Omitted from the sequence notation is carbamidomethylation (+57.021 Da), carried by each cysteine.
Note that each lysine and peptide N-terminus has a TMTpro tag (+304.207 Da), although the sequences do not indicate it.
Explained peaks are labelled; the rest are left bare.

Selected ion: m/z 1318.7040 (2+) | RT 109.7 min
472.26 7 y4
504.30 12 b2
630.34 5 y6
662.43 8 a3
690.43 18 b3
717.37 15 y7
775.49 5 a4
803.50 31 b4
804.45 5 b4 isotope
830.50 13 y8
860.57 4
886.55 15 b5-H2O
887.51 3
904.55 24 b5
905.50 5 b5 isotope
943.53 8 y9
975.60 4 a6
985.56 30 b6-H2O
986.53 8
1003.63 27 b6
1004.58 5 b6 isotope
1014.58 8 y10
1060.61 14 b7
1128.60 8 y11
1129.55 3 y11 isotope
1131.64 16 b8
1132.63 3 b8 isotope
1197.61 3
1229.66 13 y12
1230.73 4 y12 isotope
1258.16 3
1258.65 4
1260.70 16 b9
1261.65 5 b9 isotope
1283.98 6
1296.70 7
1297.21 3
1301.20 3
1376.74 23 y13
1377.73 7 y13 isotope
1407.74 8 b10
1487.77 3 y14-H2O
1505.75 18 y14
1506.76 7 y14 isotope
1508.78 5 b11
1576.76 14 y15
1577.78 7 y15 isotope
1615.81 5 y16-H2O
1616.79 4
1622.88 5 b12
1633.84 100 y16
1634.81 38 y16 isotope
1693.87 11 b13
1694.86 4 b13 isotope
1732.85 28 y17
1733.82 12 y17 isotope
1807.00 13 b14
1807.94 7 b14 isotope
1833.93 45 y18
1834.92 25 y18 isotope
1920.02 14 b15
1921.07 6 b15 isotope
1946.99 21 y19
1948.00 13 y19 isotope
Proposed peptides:
  AQWLTVGAEFTNALLSGTPEAR (0.99)
Modifications: only the fixed ones; Formula: C112[13C]7H187N29[15N]2O36; Explained intensity: 94%; Backbone bonds with an ion: 16 of 21; Neutral mass: 2635.393 Da; Stretches of unproven order: A1-Q2, G17-T18, P19-R22

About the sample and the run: Biological source: Streptomyces formicae. The sample: material: whole-cell biomass; medium: SFM agar; time: 5 days growth. The proteins had been digested by trypsin. Spectra from Orbitrap Eclipse, fragmentation method CID. Expect fragment mass errors of up to 0.5 m/z.